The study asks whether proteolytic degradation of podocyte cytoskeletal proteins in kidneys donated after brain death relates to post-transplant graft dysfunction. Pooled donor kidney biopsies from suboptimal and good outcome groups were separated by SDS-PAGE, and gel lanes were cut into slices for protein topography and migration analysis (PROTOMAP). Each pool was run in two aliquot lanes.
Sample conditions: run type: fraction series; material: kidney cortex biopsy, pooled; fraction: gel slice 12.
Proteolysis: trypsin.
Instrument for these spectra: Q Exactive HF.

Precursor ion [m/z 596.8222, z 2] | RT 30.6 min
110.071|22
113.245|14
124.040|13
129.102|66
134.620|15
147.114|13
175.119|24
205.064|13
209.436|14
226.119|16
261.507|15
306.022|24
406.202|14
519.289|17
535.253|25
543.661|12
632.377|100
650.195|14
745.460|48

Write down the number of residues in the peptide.
Residues: 11.

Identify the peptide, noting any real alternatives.
GM[Oxidation]DKILLSSGR
Confidence: secure, 99%
Also possible: none found

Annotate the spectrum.
175.119: y1, 205.064: b2, 406.202: y4, 519.289: y5, 632.377: y6, 745.460: y7

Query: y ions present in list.
y1, y4, y5, y6 and y7.

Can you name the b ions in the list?
b2.

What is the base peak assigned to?
m/z 632.377: y6, the last 6 residues (LLSSGR), charge 1+.

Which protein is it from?
T-complex protein 1 subunit beta (CCT2, P78371), residues 47 to 57.